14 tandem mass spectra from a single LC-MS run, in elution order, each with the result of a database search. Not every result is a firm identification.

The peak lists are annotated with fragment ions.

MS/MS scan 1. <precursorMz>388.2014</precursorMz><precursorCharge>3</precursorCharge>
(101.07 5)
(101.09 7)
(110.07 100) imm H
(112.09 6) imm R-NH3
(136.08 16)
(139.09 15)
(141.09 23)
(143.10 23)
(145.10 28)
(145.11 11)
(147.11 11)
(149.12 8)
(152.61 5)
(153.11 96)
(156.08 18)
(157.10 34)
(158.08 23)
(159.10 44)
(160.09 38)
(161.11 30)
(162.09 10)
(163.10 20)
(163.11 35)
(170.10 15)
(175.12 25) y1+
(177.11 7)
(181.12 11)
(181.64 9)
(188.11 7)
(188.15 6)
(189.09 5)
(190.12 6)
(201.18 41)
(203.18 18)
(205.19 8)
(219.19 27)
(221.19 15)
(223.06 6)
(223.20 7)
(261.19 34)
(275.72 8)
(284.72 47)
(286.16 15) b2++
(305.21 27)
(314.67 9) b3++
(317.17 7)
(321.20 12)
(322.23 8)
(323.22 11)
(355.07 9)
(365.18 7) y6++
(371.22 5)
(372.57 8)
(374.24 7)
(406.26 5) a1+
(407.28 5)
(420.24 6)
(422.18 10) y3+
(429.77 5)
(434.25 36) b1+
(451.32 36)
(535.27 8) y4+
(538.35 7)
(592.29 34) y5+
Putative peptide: [iTRAQ8plex]-EHGISC[Carbamidomethyl]R, possible
Observed mass: 1161.582 Da

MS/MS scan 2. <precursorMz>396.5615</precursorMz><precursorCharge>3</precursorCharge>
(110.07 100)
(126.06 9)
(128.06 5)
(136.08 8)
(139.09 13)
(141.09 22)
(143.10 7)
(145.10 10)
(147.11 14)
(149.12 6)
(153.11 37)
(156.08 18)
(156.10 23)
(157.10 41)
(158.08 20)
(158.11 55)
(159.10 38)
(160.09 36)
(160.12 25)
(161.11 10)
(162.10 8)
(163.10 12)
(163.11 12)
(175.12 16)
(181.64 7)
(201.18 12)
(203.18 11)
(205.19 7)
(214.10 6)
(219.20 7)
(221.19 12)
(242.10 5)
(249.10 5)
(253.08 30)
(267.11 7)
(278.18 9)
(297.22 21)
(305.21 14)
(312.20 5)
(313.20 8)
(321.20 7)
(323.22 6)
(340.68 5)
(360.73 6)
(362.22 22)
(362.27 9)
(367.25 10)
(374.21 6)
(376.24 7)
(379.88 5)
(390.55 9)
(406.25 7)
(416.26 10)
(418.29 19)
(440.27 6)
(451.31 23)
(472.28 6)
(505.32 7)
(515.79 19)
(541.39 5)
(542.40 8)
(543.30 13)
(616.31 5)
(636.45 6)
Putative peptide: no confident match
Observed mass: 1186.663 Da

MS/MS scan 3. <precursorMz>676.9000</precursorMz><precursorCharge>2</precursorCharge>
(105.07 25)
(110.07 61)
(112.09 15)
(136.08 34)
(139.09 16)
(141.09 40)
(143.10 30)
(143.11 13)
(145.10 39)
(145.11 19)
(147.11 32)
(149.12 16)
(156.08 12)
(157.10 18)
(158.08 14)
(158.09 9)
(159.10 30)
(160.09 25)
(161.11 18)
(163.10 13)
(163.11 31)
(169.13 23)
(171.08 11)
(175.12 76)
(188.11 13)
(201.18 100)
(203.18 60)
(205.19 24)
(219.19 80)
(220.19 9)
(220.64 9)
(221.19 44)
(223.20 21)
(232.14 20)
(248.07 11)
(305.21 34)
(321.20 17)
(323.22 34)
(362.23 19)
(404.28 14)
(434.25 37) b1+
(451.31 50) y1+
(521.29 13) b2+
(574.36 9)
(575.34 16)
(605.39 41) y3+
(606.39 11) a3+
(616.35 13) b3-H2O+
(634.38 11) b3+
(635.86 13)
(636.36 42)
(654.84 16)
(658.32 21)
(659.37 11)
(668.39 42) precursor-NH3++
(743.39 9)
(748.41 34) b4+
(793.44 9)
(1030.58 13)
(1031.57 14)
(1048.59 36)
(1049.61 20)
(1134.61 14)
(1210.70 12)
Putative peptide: [iTRAQ8plex]-ESLNPGK[iTRAQ8plex], possible
Observed mass: 1351.785 Da

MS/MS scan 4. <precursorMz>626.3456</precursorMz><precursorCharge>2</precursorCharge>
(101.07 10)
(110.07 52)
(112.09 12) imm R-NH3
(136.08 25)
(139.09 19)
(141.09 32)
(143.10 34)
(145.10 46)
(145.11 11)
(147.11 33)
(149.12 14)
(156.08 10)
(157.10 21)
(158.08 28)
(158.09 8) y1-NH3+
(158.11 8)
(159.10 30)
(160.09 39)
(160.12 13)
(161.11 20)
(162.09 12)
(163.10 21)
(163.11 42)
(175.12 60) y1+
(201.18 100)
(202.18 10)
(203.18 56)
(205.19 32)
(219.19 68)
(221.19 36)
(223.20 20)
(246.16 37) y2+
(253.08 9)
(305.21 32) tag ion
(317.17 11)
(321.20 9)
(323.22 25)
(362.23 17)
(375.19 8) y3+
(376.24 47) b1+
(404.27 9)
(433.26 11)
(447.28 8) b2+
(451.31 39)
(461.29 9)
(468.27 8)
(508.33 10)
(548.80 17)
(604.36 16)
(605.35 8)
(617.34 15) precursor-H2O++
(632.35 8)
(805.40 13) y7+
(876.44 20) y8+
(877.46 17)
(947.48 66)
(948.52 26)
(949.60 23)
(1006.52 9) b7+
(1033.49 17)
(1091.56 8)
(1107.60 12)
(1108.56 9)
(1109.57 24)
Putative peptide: [iTRAQ8plex]-AASTLEEAR, likely
Observed mass: 1250.677 Da

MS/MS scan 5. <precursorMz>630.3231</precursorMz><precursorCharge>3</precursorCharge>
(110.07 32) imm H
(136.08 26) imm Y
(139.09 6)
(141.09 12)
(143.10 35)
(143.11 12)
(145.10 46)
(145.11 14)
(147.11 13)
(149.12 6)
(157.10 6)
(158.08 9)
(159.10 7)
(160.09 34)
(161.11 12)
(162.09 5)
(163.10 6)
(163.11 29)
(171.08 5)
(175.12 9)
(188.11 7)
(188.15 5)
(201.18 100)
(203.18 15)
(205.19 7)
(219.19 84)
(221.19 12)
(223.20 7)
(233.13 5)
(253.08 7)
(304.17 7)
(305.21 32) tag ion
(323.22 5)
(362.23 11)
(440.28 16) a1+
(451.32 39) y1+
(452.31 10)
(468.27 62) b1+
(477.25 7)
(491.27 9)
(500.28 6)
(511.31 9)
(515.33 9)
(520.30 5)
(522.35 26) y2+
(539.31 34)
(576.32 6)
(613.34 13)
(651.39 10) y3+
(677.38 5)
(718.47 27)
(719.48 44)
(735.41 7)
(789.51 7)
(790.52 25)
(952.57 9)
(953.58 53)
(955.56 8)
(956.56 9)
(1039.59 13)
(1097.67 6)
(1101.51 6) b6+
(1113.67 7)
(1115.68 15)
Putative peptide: [iTRAQ8plex]-YFNNEEHEAK[iTRAQ8plex], likely
Observed mass: 1887.947 Da

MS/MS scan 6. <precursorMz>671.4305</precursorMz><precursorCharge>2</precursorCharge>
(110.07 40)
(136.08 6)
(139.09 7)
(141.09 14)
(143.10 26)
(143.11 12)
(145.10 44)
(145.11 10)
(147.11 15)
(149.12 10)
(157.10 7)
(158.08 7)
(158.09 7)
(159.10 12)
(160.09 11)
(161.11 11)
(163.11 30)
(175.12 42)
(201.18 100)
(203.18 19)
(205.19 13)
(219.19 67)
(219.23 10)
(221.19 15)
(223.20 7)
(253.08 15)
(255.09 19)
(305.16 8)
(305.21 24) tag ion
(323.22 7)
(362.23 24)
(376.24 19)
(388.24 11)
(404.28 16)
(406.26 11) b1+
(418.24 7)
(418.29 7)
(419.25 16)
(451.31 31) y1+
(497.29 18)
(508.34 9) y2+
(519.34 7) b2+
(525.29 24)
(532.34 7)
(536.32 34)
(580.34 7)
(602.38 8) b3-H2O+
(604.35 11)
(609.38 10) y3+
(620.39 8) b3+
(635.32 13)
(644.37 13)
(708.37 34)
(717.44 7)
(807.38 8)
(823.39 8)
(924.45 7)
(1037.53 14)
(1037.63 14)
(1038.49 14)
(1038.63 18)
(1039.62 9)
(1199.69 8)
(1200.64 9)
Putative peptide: [iTRAQ8plex]-TLTLTGK[iTRAQ8plex], likely
Observed mass: 1340.846 Da

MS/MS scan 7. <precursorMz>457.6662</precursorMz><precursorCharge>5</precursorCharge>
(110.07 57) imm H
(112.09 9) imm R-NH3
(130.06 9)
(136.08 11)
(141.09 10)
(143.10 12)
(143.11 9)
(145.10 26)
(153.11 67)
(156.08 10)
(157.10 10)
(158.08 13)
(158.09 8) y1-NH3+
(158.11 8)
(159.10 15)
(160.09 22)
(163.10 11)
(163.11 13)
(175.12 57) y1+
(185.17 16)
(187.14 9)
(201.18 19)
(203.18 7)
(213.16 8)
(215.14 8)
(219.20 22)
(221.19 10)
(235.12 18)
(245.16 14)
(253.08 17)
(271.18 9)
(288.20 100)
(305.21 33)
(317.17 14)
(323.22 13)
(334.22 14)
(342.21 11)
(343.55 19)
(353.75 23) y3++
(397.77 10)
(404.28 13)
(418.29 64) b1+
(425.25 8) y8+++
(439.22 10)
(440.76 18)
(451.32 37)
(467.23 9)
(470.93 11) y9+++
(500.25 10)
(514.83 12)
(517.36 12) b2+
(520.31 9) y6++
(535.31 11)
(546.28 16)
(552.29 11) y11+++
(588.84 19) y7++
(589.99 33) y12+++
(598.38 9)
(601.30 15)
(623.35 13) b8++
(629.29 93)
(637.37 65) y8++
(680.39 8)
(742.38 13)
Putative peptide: [iTRAQ8plex]-IVLEDHPHFADVK[iTRAQ8plex]R, probable
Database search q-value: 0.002 | Observed mass: 2283.295 Da

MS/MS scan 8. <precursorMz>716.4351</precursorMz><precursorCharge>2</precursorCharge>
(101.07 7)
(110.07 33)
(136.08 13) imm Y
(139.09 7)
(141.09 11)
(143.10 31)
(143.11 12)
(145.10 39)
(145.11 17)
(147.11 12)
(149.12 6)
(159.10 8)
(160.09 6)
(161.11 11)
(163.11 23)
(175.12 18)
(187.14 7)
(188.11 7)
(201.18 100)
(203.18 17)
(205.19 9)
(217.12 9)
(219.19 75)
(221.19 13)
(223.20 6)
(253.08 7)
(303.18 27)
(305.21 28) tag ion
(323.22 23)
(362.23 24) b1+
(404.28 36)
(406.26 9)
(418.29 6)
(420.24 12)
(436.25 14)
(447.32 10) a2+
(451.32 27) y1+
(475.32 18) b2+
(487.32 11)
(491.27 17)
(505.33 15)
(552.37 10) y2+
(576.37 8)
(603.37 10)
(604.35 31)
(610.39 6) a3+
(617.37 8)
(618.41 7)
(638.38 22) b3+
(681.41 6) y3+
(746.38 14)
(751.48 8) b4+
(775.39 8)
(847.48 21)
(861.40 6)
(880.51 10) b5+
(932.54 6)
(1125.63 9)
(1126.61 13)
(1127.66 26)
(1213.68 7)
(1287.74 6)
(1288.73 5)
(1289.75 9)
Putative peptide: [iTRAQ8plex]-GLYIETK[iTRAQ8plex], likely
Observed mass: 1430.856 Da

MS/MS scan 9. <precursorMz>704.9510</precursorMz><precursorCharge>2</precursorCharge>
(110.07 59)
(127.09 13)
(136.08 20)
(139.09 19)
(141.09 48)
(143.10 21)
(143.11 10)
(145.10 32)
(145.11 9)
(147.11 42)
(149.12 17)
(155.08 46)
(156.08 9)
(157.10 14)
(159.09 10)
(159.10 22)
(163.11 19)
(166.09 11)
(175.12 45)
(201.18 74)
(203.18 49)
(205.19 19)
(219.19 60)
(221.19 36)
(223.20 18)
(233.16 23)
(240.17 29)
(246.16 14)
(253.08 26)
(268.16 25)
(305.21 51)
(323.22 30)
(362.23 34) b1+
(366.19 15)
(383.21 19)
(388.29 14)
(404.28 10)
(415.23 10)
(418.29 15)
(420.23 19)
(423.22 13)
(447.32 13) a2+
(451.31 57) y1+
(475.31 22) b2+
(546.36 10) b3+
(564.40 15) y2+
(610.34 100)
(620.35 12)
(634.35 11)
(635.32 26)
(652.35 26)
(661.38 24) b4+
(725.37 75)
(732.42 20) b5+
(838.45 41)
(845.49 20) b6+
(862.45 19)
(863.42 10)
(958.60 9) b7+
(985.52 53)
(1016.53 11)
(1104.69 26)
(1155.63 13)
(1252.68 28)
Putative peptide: [iTRAQ8plex]-GIADAIIK[iTRAQ8plex], probable
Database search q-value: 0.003 | Observed mass: 1407.887 Da

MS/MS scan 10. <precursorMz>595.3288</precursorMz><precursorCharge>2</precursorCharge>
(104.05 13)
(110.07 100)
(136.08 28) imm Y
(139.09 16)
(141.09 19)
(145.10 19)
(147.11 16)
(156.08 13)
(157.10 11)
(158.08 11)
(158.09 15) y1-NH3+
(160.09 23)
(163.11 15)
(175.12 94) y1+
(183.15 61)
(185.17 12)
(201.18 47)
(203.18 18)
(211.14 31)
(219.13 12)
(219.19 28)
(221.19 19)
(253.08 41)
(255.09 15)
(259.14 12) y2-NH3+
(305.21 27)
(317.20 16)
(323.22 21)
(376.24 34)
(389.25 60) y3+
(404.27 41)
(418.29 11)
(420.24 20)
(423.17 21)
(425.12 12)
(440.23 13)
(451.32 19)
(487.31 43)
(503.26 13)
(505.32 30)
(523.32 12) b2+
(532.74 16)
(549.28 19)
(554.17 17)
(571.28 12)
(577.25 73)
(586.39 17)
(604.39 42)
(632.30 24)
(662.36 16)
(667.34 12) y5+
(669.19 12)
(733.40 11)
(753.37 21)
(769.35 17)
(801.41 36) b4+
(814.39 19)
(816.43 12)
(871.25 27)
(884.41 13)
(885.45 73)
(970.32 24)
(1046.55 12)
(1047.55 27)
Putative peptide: [iTRAQ8plex]-AFYDLTR, unlikely
Observed mass: 1188.643 Da
Another precursor seems to contribute: [iTRAQ8plex]-NELATALHEADAAR, charge 3, m/z 595.98; its peaks: y3+ = 317.20, y5+ = 503.26, y6+ = 632.30, y7+ = 769.35

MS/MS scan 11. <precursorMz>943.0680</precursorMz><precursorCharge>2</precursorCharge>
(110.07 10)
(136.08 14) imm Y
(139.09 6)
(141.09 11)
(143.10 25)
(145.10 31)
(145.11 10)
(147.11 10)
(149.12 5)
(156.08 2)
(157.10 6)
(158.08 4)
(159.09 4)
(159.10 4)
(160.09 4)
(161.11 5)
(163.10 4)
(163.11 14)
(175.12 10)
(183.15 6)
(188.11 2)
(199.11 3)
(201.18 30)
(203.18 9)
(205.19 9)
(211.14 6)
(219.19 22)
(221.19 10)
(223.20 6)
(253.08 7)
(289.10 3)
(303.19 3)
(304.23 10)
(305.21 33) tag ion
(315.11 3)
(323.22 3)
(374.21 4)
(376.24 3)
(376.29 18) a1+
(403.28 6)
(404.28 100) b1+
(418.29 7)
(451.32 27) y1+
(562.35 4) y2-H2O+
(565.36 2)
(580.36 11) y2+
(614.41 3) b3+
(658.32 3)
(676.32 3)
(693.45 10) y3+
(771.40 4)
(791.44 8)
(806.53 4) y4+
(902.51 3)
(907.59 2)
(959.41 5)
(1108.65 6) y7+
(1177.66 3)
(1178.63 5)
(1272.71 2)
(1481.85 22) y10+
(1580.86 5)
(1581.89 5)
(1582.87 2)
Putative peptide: [iTRAQ8plex]-VPLYSNTLIEK[iTRAQ8plex], probable
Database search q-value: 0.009 | Observed mass: 1884.121 Da

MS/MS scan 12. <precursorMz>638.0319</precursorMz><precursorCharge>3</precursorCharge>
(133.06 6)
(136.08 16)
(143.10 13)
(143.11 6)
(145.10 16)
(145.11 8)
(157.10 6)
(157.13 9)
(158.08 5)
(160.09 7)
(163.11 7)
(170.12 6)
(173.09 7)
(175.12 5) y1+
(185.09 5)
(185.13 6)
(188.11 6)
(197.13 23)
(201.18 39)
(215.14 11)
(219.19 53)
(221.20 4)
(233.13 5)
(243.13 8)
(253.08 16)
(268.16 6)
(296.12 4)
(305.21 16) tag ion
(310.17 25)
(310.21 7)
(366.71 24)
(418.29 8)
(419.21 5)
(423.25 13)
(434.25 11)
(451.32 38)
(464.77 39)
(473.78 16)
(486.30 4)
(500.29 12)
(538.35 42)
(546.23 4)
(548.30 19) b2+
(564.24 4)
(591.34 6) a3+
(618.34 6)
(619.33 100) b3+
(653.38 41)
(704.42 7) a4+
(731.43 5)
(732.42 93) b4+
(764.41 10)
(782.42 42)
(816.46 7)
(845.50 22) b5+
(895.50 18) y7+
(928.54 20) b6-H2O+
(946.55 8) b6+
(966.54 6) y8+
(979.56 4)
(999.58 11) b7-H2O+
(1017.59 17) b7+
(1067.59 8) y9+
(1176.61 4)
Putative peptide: [iTRAQ8plex]-QDALITALQHARDR, likely
Observed mass: 1911.074 Da

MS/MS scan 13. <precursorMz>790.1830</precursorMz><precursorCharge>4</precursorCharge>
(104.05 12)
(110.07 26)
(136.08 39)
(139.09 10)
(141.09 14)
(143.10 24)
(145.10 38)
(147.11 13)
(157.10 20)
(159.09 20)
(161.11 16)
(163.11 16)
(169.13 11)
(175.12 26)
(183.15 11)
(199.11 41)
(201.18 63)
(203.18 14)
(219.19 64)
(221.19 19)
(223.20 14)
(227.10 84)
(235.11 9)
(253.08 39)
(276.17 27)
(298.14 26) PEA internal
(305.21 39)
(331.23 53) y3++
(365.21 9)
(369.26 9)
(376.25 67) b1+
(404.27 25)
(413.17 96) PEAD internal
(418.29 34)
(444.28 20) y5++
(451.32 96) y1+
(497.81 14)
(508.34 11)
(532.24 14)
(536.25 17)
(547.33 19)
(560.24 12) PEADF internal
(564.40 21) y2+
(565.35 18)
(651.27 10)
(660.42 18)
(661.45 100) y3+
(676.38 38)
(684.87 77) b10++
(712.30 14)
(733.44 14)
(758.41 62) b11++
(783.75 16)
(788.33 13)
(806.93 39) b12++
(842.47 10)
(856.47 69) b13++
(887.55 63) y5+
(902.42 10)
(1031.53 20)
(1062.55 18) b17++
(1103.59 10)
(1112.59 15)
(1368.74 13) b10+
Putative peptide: [iTRAQ8plex]-APEDRPVIADFPVPEADFPEPLK[iTRAQ8plex], probable
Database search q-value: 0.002 | Observed mass: 3156.703 Da

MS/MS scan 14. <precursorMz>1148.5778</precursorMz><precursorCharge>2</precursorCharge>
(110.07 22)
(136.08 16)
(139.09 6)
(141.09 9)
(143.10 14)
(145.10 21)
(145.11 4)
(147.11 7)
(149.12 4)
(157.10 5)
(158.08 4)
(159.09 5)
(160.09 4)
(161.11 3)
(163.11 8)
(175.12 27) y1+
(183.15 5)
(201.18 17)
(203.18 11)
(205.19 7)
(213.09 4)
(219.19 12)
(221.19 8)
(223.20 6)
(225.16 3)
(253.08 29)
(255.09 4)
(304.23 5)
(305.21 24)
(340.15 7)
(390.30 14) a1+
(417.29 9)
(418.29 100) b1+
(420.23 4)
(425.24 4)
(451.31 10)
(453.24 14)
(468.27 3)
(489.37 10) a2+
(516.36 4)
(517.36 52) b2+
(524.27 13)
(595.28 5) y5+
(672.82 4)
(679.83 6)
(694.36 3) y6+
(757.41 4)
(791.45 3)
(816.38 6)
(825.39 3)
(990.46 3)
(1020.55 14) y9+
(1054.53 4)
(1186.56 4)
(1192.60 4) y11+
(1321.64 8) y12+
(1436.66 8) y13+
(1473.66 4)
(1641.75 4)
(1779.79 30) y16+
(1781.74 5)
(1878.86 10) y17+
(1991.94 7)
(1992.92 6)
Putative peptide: [iTRAQ8plex]-IVPMDDEGDVNIVASFDR, probable
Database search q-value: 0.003 | Observed mass: 2295.141 Da

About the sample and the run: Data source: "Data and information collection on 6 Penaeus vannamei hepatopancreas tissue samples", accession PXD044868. Sample source (organism): Penaeus vannamei. Recorded for this sample: material: hepatopancreas; treatment: white spot syndrome virus infection; time: 12 h post infection. Peptides were generated by digestion with trypsin. Spectrometer: Q Exactive HF.